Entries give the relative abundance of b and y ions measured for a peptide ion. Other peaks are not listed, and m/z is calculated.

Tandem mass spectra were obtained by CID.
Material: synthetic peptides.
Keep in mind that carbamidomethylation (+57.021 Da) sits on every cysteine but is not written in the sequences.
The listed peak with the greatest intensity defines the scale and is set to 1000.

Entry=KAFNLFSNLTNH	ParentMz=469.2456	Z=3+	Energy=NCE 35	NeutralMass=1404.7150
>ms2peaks
• 156.0768 → 346 = y(1)
• 200.1394 → 38 = b(2)
• 231.1290 → 38 = b(4)²⁺
• 242.6293 → 77 = y(4)²⁺
• 270.1197 → 115 = y(2)
• 287.6710 → 77 = b(5)²⁺
• 299.6508 → 154 = y(5)²⁺
• 343.1668 → 269 = y(6)²⁺
• 347.2078 → 231 = b(3)
• 361.2052 → 423 = b(6)²⁺
• 371.1674 → 923 = y(3)
• 404.7213 → 654 = b(7)²⁺
• 416.7010 → 231 = y(7)²⁺
• 461.2507 → 615 = b(4)
• 484.2514 → 615 = y(4)
• 518.2847 → 1000 = b(9)²⁺
• 530.2645 → 77 = y(9)²⁺
• 568.8086 → 115 = b(10)²⁺
• 574.3348 → 769 = b(5)
• 598.2944 → 385 = y(5)
• 603.7988 → 77 = y(10)²⁺
• 625.8300 → 192 = b(11)²⁺
• 639.3173 → 154 = y(11)²⁺
• 685.3264 → 461 = y(6)
• 721.4032 → 231 = b(6)
• 808.4352 → 192 = b(7)
• 832.3948 → 38 = y(7)
• 922.4781 → 77 = b(8)

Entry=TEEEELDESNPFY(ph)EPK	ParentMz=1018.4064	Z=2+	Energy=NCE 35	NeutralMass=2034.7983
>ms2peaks
• 360.1401 → 30 = b(3)
• 373.2082 → 110 = y(3)
• 489.1827 → 40 = b(4)
• 595.7419 → 40 = y(9)²⁺
• 616.2378 → 200 = y(4)
• 618.2253 → 140 = b(5)
• 653.2554 → 30 = y(10)²⁺
• 709.7974 → 60 = y(11)²⁺
• 731.3094 → 180 = b(6)
• 763.3062 → 100 = y(5)
• 774.3187 → 50 = y(12)²⁺
• 838.8400 → 70 = y(13)²⁺
• 846.3364 → 300 = b(7)
• 860.3590 → 1000 = y(6)
• 903.3613 → 270 = y(14)²⁺
• 967.8826 → 60 = y(15)²⁺
• 974.4019 → 710 = y(7)
• 975.3789 → 650 = b(8)
• 1061.4340 → 590 = y(8)
• 1062.4110 → 510 = b(9)
• 1176.4539 → 320 = b(10)
• 1190.4766 → 210 = y(9)
• 1273.5066 → 40 = b(11)
• 1305.5035 → 700 = y(10)
• 1418.5875 → 330 = y(11)
• 1420.5751 → 120 = b(12)
• 1547.6301 → 120 = y(12)
• 1663.6047 → 180 = b(13)
• 1676.6727 → 30 = y(13)
• 1792.6473 → 250 = b(14)

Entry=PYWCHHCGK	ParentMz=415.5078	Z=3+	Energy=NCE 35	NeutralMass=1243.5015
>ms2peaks
• 204.1343 → 20 = y(2)
• 251.1156 → 110 = y(4)²⁺
• 261.1234 → 110 = b(2)
• 319.6450 → 60 = y(5)²⁺
• 364.1649 → 100 = y(3)
• 372.6497 → 80 = b(5)²⁺
• 399.6603 → 70 = y(6)²⁺
• 441.1792 → 70 = b(6)²⁺
• 447.2027 → 20 = b(3)
• 492.7000 → 1000 = y(7)²⁺
• 501.2238 → 140 = y(4)
• 521.1945 → 30 = b(7)²⁺
• 549.7053 → 70 = b(8)²⁺
• 574.2316 → 610 = y(8)²⁺
• 607.2333 → 20 = b(4)
• 638.2827 → 60 = y(5)
• 744.2922 → 40 = b(5)
• 798.3134 → 30 = y(6)

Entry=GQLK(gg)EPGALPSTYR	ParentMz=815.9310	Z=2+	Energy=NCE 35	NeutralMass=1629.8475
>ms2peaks
• 299.1714 → 30 = b(3)
• 338.1823 → 20 = y(2)
• 404.2216 → 10 = y(7)²⁺
• 412.7167 → 10 = b(7)²⁺
• 432.7323 → 20 = y(8)²⁺
• 439.2299 → 30 = y(3)
• 526.2620 → 30 = y(4)
• 541.3093 → 140 = b(4)
• 545.7800 → 10 = y(10)²⁺
• 553.3036 → 20 = b(10)²⁺
• 596.8196 → 20 = b(11)²⁺
• 623.3148 → 700 = y(5)
• 666.8489 → 100 = y(11)²⁺
• 670.3519 → 400 = b(5)
• 723.3910 → 200 = y(12)²⁺
• 728.8752 → 20 = b(13)²⁺
• 736.3988 → 250 = y(6)
• 767.4046 → 20 = b(6)
• 787.4203 → 80 = y(13)²⁺
• 807.4359 → 90 = y(7)
• 824.4261 → 10 = b(7)
• 864.4574 → 30 = y(8)
• 895.4632 → 140 = b(8)
• 961.5101 → 1000 = y(9)
• 1008.5472 → 470 = b(9)
• 1090.5527 → 310 = y(10)
• 1105.6000 → 20 = b(10)
• 1192.6321 → 20 = b(11)
• 1293.6797 → 30 = b(12)
• 1332.6907 → 30 = y(11)
• 1445.7747 → 10 = y(12)
• 1456.7430 → 50 = b(13)